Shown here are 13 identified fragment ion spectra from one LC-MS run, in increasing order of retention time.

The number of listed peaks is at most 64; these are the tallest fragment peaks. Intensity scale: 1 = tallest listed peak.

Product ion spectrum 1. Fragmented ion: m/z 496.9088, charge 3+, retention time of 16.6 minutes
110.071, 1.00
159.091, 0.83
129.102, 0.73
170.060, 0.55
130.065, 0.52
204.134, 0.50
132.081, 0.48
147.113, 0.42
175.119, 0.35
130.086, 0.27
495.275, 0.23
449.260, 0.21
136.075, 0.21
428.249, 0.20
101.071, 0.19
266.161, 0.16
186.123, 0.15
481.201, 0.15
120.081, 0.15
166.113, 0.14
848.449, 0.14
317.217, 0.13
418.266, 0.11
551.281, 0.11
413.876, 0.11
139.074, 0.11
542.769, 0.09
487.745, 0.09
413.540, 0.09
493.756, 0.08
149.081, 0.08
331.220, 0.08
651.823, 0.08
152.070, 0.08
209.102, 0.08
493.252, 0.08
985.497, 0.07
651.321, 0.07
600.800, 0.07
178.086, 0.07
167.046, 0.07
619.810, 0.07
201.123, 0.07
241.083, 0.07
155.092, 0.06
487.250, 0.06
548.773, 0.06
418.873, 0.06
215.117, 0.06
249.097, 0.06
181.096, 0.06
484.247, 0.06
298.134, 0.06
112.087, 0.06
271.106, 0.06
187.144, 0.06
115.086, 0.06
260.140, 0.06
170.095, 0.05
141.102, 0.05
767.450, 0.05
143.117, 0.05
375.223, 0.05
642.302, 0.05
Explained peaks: 101.071 immonium Q, 110.071 immonium H, 129.102 y1-H2O+, 130.086 y1-NH3+, 147.113 y1+, 159.091 immonium W, 186.123 y2-H2O+, 201.123 y4-NH3++, 204.134 y2+, 260.140 a2+, 317.217 y3+, 418.266 y4+, 484.247 y9-H2O++, 493.252 y9++, 493.756 y9++ 13C, 548.773 y10-NH3++, 600.800 y11++, 651.321 y12++, 651.823 y12++ 13C, 848.449 y8+, 985.497 y9+
Top candidate: WTSQHSNTQTLGK selected as M+1
Confidence: probable, 85%
Mods: none | Formula: C63H98N20O22 | Precursor neutral mass: 1487.705 Da (M+1 peak) | Order taken from the database: S3-Q4, S6-Q9

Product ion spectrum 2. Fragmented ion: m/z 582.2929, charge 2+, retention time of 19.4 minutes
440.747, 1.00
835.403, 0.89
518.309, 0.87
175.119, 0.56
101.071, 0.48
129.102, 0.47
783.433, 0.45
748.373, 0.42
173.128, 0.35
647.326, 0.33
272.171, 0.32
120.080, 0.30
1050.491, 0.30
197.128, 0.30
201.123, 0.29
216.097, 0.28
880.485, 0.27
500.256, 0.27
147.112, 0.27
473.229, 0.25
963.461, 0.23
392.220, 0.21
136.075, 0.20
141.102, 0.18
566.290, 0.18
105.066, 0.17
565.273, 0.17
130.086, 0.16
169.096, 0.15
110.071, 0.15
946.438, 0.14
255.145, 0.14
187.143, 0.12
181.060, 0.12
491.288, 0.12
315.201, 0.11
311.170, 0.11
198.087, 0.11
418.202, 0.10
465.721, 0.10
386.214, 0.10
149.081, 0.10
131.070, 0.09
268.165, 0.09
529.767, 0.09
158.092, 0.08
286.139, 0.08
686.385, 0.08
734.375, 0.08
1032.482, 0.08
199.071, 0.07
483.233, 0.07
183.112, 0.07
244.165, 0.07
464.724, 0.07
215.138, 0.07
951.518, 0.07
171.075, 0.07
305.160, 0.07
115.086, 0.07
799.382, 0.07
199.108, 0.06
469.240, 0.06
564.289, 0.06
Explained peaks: 101.071 immonium Q, 120.080 immonium F, 158.092 y1-NH3+, 173.128 a2+, 175.119 y1+, 183.112 b2-H2O+, 198.087 int. SQ-H2O, 201.123 b2+, 216.097 int. SQ, 255.145 y2-NH3+, 272.171 y2+, 311.170 b3-H2O+, 386.214 y3+, 418.202 y7++, 473.229 y8-H2O++, 483.233 y4-NH3+, 500.256 y4+, 647.326 y5+, 748.373 y6+, 835.403 y7+, 946.438 y8-NH3+, 963.461 y8+, 1032.482 y9-H2O+, 1050.491 y9+
Top candidate: ISQSTFNNPR
Confidence: confident, 99%
Mods: none | Formula: C49H78N16O17 | Precursor neutral mass: 1162.571 Da | Order taken from the database: none

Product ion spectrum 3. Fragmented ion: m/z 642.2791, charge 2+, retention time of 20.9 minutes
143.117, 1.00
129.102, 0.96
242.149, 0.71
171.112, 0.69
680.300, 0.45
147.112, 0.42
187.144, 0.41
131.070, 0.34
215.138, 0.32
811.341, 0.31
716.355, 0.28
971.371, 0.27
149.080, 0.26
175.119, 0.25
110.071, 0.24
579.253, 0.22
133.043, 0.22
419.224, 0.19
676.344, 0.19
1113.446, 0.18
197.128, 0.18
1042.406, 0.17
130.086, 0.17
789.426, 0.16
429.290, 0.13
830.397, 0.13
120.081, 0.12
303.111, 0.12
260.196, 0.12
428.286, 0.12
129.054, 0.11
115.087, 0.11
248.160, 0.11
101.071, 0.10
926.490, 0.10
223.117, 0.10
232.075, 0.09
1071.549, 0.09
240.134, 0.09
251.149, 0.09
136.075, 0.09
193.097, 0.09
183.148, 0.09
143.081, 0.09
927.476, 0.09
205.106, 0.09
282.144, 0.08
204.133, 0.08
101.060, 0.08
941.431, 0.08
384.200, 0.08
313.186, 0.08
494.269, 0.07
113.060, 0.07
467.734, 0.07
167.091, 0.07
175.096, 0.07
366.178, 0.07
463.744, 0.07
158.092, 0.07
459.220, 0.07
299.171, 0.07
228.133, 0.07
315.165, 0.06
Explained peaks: 115.087 int. AA-CO, 129.102 y1-H2O+, 130.086 y1-NH3+, 133.043 immonium C(cam), 143.081 int. AA, 143.117 a2+, 147.112 y1+, 171.112 b2+, 232.075 int. AC(+57.02), 242.149 b3+, 248.160 y2+, 303.111 int. AAC(+57.02), 313.186 b4+, 419.224 y4+, 579.253 y5+, 680.300 y6+, 811.341 y7+, 971.371 y8+, 1042.406 y9+, 1113.446 y10+
Top candidate: GIAAC(+57.02)MTC(+57.02)GNTK
Confidence: confident, 99%
Mods: carbamidomethylation on C5 and carbamidomethylation on C8 | Formula: C49H86N16O18S3 | Precursor neutral mass: 1282.544 Da | Order taken from the database: G1-I2, G9-N10
Probable second peptide in the scan: KEVHLGAC(+57.02)GALK, 2+, precursor 641.85. Ions: 260.196 y2+, 494.269 b4+, 676.344 y7+, 789.426 y8+, 926.490 y9+

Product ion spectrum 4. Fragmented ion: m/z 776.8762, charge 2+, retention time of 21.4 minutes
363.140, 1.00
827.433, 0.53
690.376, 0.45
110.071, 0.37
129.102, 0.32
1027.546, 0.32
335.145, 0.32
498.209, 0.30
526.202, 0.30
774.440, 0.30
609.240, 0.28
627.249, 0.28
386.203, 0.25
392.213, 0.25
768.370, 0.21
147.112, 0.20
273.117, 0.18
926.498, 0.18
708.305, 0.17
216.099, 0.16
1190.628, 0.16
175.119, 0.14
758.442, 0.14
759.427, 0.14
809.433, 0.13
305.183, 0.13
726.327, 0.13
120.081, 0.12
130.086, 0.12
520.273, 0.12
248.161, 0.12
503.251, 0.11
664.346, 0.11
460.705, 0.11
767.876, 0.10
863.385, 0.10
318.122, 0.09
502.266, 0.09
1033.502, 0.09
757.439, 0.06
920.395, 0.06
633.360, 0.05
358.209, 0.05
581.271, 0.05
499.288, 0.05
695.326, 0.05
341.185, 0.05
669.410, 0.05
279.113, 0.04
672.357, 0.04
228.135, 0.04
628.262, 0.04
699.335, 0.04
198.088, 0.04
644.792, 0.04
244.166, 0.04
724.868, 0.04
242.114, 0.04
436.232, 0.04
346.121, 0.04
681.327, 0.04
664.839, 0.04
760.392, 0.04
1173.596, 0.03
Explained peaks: 110.071 immonium H, 129.102 y1-H2O+, 130.086 y1-NH3+, 147.112 y1+, 198.088 a2+, 216.099 int. QS, 248.161 y2+, 273.117 int. QSG, 305.183 y3+, 335.145 a3+, 346.121 b3-NH3+, 363.140 b3+, 386.203 int. GLQS, 392.213 y4+, 436.232 int. HGLQ, 460.705 b8++, 498.209 a4+, 502.266 y5-H2O+, 503.251 y5-NH3+, 520.273 y5+, 526.202 b4+, 581.271 b10++, 609.240 b5-H2O+, 627.249 b5+, 633.360 y6+, 644.792 b12-NH3++, 664.346 y12++, 672.357 y7-H2O+, 690.376 y7+, 695.326 b13-NH3++, 708.305 b6-H2O+, 726.327 b6+, 767.876 p-H2O++, 768.370 p-NH3++, 809.433 y8-H2O+, 827.433 y8+, 863.385 b7+, 920.395 b8+, 926.498 y9+, 1027.546 y10+, 1033.502 b9+, 1173.596 y11-NH3+, 1190.628 y11+
Top candidate: (-17.03)-QNHYTVHGLQSGTK
Confidence: confident, 99%
Mods: cyclisation to pyroglutamate on the N-terminus | Formula: C67H101N21O22 | Precursor neutral mass: 1551.738 Da | Order taken from the database: Q1-N2

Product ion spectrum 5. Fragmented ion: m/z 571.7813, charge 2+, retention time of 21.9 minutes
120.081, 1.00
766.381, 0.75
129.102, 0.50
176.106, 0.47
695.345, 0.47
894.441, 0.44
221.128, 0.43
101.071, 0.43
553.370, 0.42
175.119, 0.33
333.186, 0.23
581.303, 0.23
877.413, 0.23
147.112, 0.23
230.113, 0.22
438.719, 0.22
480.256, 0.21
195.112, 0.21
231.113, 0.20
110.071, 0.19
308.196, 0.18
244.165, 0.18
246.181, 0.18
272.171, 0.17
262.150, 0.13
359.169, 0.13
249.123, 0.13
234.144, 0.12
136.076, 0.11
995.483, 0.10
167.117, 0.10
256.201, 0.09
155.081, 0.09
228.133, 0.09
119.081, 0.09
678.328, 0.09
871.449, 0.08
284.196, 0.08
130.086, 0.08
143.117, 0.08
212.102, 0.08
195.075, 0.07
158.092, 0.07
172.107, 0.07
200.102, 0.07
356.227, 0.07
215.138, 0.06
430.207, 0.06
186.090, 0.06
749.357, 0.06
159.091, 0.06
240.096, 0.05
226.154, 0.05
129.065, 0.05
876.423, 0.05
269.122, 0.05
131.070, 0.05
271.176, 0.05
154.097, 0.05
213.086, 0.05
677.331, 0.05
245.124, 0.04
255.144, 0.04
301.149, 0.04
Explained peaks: 101.071 immonium Q, 120.081 immonium F, 158.092 y1-NH3+, 172.107 int. QA-CO, 175.119 y1+, 200.102 int. QA, 212.102 int. TQ-H2O, 221.128 a2+, 230.113 int. TQ, 231.113 b2-H2O+, 245.124 y2-NH3+, 249.123 b2+, 262.150 y2+, 301.149 int. TQA, 333.186 y3+, 359.169 b3-H2O+, 430.207 b4-H2O+, 438.719 y8-H2O++, 480.256 y4+, 581.303 y5+, 677.331 y6-H2O+, 695.345 y6+, 749.357 y7-NH3+, 766.381 y7+, 876.423 y8-H2O+, 877.413 y8-NH3+, 894.441 y8+, 995.483 y9+
Top candidate: FTQANTFASR
Confidence: confident, 99%
Mods: none | Formula: C50H75N15O16 | Precursor neutral mass: 1141.548 Da | Order taken from the database: none

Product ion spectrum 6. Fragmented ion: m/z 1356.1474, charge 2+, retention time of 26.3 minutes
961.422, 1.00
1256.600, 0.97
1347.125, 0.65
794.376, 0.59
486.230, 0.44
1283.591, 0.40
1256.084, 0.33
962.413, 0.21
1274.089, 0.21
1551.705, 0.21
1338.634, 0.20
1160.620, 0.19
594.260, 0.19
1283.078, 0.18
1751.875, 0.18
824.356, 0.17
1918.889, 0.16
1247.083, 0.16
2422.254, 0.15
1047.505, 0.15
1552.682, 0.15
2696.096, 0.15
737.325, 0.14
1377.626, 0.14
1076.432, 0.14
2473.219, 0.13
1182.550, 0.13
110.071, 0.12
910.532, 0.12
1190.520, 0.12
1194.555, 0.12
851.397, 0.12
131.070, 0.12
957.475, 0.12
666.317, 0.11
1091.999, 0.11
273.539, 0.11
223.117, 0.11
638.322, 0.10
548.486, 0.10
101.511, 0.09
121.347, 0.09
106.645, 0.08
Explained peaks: 110.071 immonium H, 486.230 y4+, 594.260 int. PSGSHQ, 638.322 a7+, 666.317 b7+, 737.325 y7+, 794.376 b8+, 824.356 y8+, 851.397 b9+, 961.422 y9+, 1047.505 b11+, 1076.432 y10+, 1160.620 b12+, 1247.083 y24-H2O++, 1256.084 y24++, 1274.089 b25-H2O++, 1283.078 b25++, 1347.125 p-H2O++, 1551.705 y14+
Top candidate: SLPSGSHQGPVIYAQLDHSGGHHSDK
Confidence: probable, 90%
Mods: none | Formula: C116H175N37O39 | Precursor neutral mass: 2710.280 Da | Order taken from the database: S1-L2, P3-H7, P10-V11, Y13-L16, G20-H22, H23-D25

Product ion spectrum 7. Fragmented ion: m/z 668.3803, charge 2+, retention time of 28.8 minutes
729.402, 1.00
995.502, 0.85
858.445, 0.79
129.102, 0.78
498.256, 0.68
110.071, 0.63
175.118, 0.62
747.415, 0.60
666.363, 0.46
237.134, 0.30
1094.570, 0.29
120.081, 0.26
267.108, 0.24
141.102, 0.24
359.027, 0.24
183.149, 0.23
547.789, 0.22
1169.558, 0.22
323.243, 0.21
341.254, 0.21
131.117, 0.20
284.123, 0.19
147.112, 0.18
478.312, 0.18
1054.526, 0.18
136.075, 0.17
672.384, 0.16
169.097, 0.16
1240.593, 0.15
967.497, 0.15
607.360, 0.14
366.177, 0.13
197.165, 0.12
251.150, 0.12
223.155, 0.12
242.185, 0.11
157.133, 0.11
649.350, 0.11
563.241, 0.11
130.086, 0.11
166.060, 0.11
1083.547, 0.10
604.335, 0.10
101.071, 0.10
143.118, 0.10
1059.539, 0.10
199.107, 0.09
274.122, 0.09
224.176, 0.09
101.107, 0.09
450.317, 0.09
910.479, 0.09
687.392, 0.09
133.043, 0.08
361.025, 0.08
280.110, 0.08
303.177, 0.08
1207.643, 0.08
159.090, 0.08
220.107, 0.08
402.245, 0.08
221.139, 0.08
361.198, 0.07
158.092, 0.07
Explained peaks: 101.107 a1+, 110.071 immonium H, 158.092 y1-NH3+, 159.090 immonium W, 175.118 y1+, 224.176 b2-H2O+, 237.134 int. VH, 242.185 b2+, 267.108 int. HE, 284.123 int. EGP, 323.243 b3-H2O+, 341.254 b3+, 361.198 y2+, 366.177 int. VHE, 450.317 a4+, 478.312 b4+, 498.256 y8++, 547.789 y9++, 604.335 y10++, 607.360 b5+, 672.384 y5+, 729.402 y6+, 858.445 y7+, 995.502 y8+, 1094.570 y9+
Top candidate: KLVHEGPLTWR
Confidence: confident, 99%
Mods: none | Formula: C62H98N18O15 | Precursor neutral mass: 1334.746 Da | Order taken from the database: P7-T9

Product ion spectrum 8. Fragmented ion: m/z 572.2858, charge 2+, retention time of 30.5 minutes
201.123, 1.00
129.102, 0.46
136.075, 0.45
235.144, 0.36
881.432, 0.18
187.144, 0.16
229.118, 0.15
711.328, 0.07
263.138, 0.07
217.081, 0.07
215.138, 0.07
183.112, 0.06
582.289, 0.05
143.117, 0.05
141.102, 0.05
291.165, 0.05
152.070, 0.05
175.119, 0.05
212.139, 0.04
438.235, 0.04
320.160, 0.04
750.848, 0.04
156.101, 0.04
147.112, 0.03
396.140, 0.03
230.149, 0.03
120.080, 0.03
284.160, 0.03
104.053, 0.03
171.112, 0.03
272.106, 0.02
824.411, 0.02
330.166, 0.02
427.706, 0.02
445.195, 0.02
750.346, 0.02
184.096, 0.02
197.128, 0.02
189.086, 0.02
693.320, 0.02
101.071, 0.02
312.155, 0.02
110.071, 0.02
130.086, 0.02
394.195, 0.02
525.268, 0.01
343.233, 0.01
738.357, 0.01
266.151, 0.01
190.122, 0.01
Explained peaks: 120.080 immonium F, 129.102 y1-H2O+, 130.086 y1-NH3+, 136.075 immonium Y, 147.112 y1+, 235.144 a2+, 263.138 b2+, 291.165 y3+, 320.160 b3+, 438.235 y4+, 525.268 y5+, 582.289 y6+, 693.320 y7-H2O+, 711.328 y7+, 824.411 y8+, 881.432 y9+
Top candidate: YVGLEGSFGSK
Confidence: confident, 99%
Mods: none | Formula: C52H78N12O17 | Precursor neutral mass: 1142.557 Da | Order taken from the database: Y1-V2, G9-S10

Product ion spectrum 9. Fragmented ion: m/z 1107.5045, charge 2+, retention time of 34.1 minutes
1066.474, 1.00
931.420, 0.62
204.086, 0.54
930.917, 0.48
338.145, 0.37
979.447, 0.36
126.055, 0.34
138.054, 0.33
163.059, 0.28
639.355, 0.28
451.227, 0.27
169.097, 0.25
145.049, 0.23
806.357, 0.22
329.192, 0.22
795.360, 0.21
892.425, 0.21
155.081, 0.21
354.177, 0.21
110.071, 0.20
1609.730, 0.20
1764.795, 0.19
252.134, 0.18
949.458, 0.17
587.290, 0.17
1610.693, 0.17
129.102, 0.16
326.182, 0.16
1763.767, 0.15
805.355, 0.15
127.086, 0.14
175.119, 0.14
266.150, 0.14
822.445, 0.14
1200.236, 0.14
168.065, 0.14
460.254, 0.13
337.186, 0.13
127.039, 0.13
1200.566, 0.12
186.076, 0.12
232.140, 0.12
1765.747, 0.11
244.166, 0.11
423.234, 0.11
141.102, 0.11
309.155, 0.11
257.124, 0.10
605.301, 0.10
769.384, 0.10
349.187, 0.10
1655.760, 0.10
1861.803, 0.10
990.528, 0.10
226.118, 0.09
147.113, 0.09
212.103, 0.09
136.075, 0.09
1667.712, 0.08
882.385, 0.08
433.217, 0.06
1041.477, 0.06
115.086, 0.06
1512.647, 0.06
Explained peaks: 136.075 immonium Y, 175.119 y1+, 226.118 int. AGP, 232.140 y2+, 252.134 int. GPP, 257.124 b4+, 266.150 int. PPA, 326.182 a5+, 329.192 y3+, 349.187 int. GPPP, 354.177 b5+, 423.234 a6+, 433.217 b6-H2O+, 451.227 b6+, 587.290 b8-H2O+, 605.301 b8+, 805.355 y14++, 806.357 y7+, 882.385 y16++, 930.917 y17++, 931.420 y17++ 13C, 979.447 y18++, 1066.474 y9+, 1512.647 y13+, 1763.767 y16+
Top candidate: AGAGPPPGPPAYDPYGPYC(+57.02)PGR
Confidence: probable, 90%
Mods: carbamidomethylation on C19 | Formula: C101H140N26O29S | Precursor neutral mass: 2212.994 Da | Order taken from the database: A1-G4, P7-G8, P10-D13, P14-Y15, G16-C19

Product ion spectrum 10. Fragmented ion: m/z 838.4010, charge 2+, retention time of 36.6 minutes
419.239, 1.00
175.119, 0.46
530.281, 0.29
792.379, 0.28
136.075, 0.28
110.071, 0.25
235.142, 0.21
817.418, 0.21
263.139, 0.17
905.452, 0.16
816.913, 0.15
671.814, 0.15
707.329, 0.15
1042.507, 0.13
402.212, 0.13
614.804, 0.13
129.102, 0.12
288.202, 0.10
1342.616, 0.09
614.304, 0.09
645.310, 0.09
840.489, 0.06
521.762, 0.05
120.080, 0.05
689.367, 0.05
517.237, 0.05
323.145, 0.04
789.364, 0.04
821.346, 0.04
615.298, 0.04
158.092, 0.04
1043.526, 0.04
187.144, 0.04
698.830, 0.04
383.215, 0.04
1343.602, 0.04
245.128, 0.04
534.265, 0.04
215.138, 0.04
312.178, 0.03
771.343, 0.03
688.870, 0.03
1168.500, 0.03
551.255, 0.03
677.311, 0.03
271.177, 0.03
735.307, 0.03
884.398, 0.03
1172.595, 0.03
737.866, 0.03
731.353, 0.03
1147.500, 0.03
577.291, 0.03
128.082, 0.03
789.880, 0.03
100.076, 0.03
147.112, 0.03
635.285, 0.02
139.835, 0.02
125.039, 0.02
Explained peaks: 110.071 immonium H, 120.080 immonium F, 136.075 immonium Y, 158.092 y1-NH3+, 175.119 y1+, 235.142 a2+, 245.128 b2-H2O+, 263.139 b2+, 312.178 y2+, 323.145 int. GQH, 383.215 y3+, 521.762 y8++, 530.281 y4+, 614.304 y10++, 614.804 y10++ 13C, 645.310 y5+, 671.814 y11++, 698.830 y12-NH3++, 707.329 y12++, 771.343 b7+, 792.379 y6+, 905.452 y7+, 1042.507 y8+, 1342.616 y11+
Top candidate: VYAN(+0.98)GQHLFDFAHR
Confidence: confident, 98%
Mods: deamidation on N4 | Formula: C77H106N22O21 | Precursor neutral mass: 1674.787 Da | Order taken from the database: V1-Y2, G5-Q6

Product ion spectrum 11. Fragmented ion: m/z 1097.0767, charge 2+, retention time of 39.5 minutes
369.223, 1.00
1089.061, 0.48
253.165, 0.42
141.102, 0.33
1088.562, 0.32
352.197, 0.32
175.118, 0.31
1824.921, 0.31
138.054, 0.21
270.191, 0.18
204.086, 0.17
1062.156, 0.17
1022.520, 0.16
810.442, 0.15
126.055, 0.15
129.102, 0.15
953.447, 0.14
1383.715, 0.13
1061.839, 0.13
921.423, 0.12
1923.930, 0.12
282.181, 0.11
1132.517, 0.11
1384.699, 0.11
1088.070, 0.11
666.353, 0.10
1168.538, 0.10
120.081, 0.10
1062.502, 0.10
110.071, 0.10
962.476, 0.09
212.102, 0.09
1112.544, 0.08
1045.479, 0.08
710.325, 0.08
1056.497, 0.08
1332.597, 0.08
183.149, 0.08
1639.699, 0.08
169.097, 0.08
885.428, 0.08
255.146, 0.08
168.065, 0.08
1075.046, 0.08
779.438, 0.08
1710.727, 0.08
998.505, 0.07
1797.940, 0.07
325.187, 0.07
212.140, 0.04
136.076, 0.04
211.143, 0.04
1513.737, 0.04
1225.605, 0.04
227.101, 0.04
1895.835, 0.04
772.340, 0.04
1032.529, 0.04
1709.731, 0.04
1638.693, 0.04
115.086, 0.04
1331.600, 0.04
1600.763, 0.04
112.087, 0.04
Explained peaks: 112.087 immonium R-NH3, 175.118 y1+, 183.149 int. PL-CO, 211.143 int. PL, 227.101 int. EP, 253.165 b2-NH3+, 255.146 y2-NH3+, 270.191 b2+, 325.187 int. PLN, 352.197 y3-NH3+, 369.223 y3+, 772.340 y6+, 810.442 b7+, 885.428 y7+, 962.476 y17++, 998.505 y8+, 1088.070 p-H2O++, 1088.562 p-NH3++, 1089.061 p-NH3++ 13C, 1112.544 y9+, 1383.715 y12+, 1824.921 b16+, 1923.930 y17+
Top candidate: IRPLNSEGTLNLLNC(+57.02)EPPR
Confidence: probable, 90%
Mods: carbamidomethylation on C15 | Formula: C93H157N29O30S | Precursor neutral mass: 2192.139 Da | Order taken from the database: I1-R2, P3-E7, G8-L10, N14-E16

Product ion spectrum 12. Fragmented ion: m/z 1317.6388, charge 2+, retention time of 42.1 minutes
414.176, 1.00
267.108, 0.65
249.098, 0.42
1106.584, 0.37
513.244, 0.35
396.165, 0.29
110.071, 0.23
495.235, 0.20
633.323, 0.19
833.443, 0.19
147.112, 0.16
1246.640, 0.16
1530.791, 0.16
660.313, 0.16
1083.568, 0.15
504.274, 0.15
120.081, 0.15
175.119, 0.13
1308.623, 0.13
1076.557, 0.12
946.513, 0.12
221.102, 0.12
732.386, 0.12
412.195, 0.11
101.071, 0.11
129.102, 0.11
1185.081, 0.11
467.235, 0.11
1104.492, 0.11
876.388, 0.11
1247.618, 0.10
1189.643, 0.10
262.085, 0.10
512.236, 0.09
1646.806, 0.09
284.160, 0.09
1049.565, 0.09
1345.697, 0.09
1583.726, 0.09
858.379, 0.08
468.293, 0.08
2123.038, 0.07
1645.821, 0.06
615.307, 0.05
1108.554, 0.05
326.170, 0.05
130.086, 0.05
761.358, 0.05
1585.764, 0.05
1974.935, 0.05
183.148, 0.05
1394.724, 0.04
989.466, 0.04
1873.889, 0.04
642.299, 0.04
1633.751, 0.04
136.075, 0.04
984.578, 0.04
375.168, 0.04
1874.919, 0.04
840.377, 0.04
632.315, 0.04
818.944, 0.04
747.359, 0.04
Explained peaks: 101.071 immonium Q, 110.071 immonium H, 120.081 immonium F, 129.102 y1-H2O+, 130.086 y1-NH3+, 136.075 immonium Y, 147.112 y1+, 249.098 b2-H2O+, 267.108 b2+, 396.165 b3-H2O+, 414.176 b3+, 495.235 b4-H2O+, 504.274 y5+, 513.244 b4+, 615.307 y6-H2O+, 632.315 a5+, 633.323 y6+, 642.299 b5-H2O+, 660.313 b5+, 732.386 y7+, 761.358 b6+, 833.443 y8+, 858.379 b7-H2O+, 876.388 b7+, 946.513 y9+, 989.466 b8+, 1083.568 y10+, 1104.492 b9+, 1246.640 y11+, 1308.623 p-H2O++, 1345.697 y12+, 1530.791 y14+, 1645.821 y15+
Top candidate: EHFVFTDIDGQVYHLTVEGNSVK
Confidence: confident, 99%
Mods: none | Formula: C119H176N30O38 | Precursor neutral mass: 2633.263 Da | Order taken from the database: E1-H2, G10-Q11, G19-V22

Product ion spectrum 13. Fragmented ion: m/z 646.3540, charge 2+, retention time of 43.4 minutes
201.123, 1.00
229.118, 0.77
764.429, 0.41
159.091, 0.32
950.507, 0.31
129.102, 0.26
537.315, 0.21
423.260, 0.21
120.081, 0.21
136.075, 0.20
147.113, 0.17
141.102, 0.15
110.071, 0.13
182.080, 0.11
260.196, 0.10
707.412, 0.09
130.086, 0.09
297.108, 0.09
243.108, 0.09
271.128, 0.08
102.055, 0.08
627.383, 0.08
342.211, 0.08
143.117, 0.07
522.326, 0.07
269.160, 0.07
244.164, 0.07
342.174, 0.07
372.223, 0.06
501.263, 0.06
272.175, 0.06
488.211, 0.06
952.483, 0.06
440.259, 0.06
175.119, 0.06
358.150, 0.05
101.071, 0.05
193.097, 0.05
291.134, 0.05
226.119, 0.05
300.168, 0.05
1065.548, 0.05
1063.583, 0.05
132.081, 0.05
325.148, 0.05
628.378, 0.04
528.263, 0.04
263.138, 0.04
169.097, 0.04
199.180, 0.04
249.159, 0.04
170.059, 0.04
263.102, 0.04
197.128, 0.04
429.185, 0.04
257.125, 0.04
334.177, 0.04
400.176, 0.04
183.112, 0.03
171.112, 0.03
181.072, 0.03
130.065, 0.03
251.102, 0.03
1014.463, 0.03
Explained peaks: 129.102 y1-H2O+, 130.086 y1-NH3+, 136.075 immonium Y, 143.117 int. AV-CO, 147.113 y1+, 159.091 immonium W, 171.112 int. AV, 201.123 a2+, 229.118 b2+, 243.108 int. GNA, 260.196 y2+, 263.138 int. VY, 272.175 int. LW-CO, 300.168 int. LW, 334.177 int. AVY, 342.174 int. GNAV, 358.150 int. WGN, 423.260 y3+, 429.185 int. WGNA, 522.326 y4+, 707.412 y6+, 764.429 y7+, 950.507 y8+, 1063.583 y9+
Top candidate: DLLWGNAVYLK
Confidence: confident, 99%
Mods: none | Formula: C62H94N14O16 | Precursor neutral mass: 1290.693 Da | Order taken from the database: D1-L2, N6-A7

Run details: Species sampled: Homo sapiens. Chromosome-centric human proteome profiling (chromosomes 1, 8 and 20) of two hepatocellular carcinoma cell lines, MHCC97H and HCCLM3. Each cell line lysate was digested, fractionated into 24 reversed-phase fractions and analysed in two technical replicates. Experimental condition: run type: fraction series; strain: MHCC97H; material: cells; health: hepatocellular carcinoma; method: Q Exactive, data-dependent LC-MS/MS. Ions fragmented via HCD.